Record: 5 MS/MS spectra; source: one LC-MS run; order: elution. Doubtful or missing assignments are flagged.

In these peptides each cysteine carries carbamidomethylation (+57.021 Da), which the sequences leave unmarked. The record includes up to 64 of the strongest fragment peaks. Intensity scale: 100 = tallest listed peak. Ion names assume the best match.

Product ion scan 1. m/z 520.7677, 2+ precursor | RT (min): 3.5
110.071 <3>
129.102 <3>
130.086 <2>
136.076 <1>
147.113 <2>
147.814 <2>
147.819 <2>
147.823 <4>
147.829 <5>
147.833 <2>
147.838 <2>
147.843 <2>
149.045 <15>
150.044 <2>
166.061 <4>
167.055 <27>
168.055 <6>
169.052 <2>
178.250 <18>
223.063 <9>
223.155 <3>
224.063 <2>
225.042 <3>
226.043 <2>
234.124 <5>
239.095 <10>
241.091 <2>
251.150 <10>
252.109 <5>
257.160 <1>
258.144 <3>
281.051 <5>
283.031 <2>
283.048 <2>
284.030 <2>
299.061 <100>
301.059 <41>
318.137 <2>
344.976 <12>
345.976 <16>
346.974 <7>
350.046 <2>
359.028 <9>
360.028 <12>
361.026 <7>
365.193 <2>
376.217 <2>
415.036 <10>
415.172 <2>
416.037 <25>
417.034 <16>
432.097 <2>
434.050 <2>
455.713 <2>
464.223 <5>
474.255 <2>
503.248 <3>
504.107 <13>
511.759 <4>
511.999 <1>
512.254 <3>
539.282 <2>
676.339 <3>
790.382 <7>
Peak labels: 251.15 is b2 | 790.38 is y6 | 464.22 is y7++ | 511.76 is p-H2O++ | 676.34 is y5 | 512.25 is p-NH3++ | 110.07 is imm. H | 129.10 is y1-H2O | 258.14 is y2-NH3 | 223.16 is a2 | 365.19 is b3 | 455.71 is y7-NH3++ | 130.09 is y1-NH3 | 147.11 is y1 | 539.28 is y4 | 376.22 is y3 | 136.08 is imm. Y | 257.16 is y2-H2O
Likeliest peptide: LHNHYTQK
Confidence in the match: probable
Calculated mass: 1039.5199 Da | Share of listed intensity explained: 12% | Cleavages seen: 6 of 7 | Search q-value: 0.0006 | Specificity: one end was not made by the enzyme

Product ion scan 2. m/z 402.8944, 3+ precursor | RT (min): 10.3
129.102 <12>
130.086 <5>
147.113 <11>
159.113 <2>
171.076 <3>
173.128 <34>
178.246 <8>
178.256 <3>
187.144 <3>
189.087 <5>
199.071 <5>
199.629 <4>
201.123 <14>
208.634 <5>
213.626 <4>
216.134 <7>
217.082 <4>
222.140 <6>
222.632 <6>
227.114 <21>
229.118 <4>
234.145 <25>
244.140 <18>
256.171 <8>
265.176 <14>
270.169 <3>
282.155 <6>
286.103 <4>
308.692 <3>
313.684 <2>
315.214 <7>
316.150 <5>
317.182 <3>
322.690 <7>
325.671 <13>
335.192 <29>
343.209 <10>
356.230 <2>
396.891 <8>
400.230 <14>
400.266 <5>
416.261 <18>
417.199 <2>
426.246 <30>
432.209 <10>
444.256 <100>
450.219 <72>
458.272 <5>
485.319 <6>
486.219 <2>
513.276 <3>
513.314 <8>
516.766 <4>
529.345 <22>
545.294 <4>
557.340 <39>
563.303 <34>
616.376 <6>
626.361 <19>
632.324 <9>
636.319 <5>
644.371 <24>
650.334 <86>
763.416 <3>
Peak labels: no assignments
Likeliest peptide: not identified

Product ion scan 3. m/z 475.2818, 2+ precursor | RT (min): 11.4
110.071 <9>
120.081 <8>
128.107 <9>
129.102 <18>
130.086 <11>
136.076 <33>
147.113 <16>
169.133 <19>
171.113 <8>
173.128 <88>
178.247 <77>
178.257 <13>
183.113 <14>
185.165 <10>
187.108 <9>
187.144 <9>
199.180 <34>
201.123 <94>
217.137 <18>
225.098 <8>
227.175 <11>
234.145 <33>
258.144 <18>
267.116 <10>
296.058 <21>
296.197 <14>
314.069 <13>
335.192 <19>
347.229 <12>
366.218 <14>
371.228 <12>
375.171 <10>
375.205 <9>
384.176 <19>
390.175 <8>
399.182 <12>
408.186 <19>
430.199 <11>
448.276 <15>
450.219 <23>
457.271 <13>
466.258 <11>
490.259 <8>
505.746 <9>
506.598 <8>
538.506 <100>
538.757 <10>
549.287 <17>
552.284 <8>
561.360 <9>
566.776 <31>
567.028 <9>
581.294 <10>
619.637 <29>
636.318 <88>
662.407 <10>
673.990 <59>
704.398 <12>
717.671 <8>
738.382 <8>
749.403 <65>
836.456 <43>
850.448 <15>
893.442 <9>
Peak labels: 201.12 is b2 | 173.13 is a2 | 234.15 is y2 | 129.10 is y1-H2O | 147.11 is y1 | 448.28 is y4 | 366.22 is y7-H2O++ | 183.11 is b2-H2O | 347.23 is y3 | 130.09 is y1-NH3 | 662.41 is y6 | 561.36 is y5
Likeliest peptide: LSSTLTLSK
Confidence in the match: confident
Calculated mass: 948.5492 Da | Share of listed intensity explained: 24% | Cleavages seen: 7 of 8 | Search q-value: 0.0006 | Specificity: one end was not made by the enzyme

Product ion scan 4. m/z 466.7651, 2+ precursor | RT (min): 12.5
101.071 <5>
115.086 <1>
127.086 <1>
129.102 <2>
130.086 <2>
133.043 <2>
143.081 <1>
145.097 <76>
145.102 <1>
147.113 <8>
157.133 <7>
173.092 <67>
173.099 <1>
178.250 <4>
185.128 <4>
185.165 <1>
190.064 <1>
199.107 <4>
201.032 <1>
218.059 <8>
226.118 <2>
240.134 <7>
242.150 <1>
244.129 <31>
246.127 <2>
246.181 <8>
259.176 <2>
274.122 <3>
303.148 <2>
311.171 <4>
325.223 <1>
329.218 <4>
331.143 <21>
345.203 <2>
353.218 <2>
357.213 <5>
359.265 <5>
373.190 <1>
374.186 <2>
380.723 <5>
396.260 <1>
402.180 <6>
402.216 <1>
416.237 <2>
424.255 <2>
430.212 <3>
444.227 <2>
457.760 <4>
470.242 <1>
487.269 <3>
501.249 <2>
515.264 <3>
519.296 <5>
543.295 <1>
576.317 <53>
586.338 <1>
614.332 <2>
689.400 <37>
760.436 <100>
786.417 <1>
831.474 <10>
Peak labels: 760.44 is y7 | 145.10 is a2 | 173.09 is b2 | 576.32 is y5 | 689.40 is y6 | 244.13 is b3 | 331.14 is LGC internal | 831.47 is y8 | 218.06 is GC internal | 246.18 is y2 | 147.11 is y1 | 157.13 is AL-CO internal | 402.18 is ALGC internal | 380.72 is y7++ | 357.21 is b4 | 359.27 is y3 | 519.30 is y4 | 185.13 is AL internal | 329.22 is a4 | 457.76 is p-H2O++ | 430.21 is GCLV internal | 274.12 is CL internal | 416.24 is y8++ | 444.23 is LGCL internal | 133.04 is imm. C(cam) | 130.09 is y1-NH3 | 129.10 is y1-H2O | 226.12 is b3-H2O | 246.13 is CL-CO internal | 345.20 is y6++ | 786.42 is b8 | 242.15 is ALG internal | 115.09 is AA-CO internal | 143.08 is AA internal | 190.06 is GC-CO internal | 373.19 is CLV internal
Likeliest peptide: TAALGCLVK
Confidence in the match: confident
Calculated mass: 931.5161 Da | Share of listed intensity explained: 89% | Cleavages seen: 8 of 8 | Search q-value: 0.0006 | Specificity: one end was not made by the enzyme

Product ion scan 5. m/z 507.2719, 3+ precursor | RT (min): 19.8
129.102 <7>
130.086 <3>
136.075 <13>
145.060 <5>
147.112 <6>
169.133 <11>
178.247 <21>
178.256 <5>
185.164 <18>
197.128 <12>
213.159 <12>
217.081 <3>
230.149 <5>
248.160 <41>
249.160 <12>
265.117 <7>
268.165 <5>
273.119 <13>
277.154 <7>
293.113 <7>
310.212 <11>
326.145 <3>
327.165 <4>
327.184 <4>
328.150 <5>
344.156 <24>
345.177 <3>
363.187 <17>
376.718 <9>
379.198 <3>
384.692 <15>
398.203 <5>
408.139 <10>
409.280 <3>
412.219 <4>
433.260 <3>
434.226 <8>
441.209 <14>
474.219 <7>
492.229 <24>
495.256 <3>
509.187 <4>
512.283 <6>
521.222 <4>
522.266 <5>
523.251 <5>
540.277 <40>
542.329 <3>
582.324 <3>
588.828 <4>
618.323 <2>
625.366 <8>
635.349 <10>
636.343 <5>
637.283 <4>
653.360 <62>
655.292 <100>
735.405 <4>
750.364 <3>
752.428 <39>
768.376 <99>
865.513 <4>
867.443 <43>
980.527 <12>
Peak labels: no assignments
Likeliest peptide: no peptide assigned

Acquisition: organism=Homo sapiens. Sample details: material: blood plasma IgG; clinical group: healthy control. The proteins underwent trypsin digestion. Precursors were fragmented using HCD; instrument: Orbitrap Fusion Lumos.